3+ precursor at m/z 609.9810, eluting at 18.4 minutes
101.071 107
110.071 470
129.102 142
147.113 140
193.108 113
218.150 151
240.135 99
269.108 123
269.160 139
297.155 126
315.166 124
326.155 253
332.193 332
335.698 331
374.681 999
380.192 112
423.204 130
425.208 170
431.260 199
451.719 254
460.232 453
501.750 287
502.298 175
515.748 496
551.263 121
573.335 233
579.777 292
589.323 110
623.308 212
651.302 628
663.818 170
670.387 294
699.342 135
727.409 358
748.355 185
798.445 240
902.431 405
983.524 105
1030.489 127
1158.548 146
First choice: HMRPEPPGQAGPAAVNAK
How sure: secure, 99%
Modifications: none
Backbone bonds with an ion: 15 of 17
Neutral mass: 1826.921 Da
Order not shown by the fragments: H1-M2, P4-E5
Annotated peaks: imm Q = 101.071; imm H = 110.071; y1-H2O = 129.102; y1 = 147.113; y2 = 218.150; int PAA = 240.135; b2 = 269.108; int AGPA = 297.155; y3-NH3 = 315.166; b5^2 = 326.155; y3 = 332.193; y7^2 = 335.698; b6^2 = 374.681; int PPGQ = 380.192; b7^2 = 423.204; b3 = 425.208; y4 = 431.260; b8^2 = 451.719; y5 = 502.298; b9^2 = 515.748; b10^2 = 551.263; y6 = 573.335; b11^2 = 579.777; y13^2 = 589.323; a5 = 623.308; b5 = 651.302; b13^2 = 663.818; y7 = 670.387; b14^2 = 699.342; y8 = 727.409; b6 = 748.355; y9 = 798.445; b8 = 902.431; y11 = 983.524; b9 = 1030.489; b11 = 1158.548

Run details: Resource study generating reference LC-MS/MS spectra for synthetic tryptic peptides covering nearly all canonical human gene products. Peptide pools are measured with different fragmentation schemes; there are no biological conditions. Experimental condition: run type: standard. Fragmentation was done with HCD. The peptides are synthetic standards.